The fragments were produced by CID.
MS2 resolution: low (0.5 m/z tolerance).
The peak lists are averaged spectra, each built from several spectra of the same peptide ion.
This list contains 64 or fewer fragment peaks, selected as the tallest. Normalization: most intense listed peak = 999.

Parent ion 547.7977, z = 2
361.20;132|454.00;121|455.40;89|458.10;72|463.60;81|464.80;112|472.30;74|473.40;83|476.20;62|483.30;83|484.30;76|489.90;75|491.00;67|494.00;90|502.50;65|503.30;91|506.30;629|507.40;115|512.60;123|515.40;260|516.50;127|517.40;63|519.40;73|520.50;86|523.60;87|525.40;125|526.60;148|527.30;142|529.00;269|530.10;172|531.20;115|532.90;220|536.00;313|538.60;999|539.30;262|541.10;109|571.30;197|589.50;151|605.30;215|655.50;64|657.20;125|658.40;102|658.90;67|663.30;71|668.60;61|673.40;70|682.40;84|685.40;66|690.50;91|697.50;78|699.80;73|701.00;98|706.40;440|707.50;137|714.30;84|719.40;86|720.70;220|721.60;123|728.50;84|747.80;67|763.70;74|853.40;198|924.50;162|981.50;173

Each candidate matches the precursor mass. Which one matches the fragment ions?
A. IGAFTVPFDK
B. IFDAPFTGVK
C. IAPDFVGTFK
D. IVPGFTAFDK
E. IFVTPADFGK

A, IGAFTVPFDK.

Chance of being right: 0.99
Ion assignments: y4 506.30 | y5 605.30 | y6 706.40 | y7 853.40 | y8 924.50 | y9 981.50 | b5-H2O 472.30 | b6-H2O 571.30 | a4 361.20 | precursor-H2O^2 538.60 | y4 M+1 507.40 | y6 M+1 707.50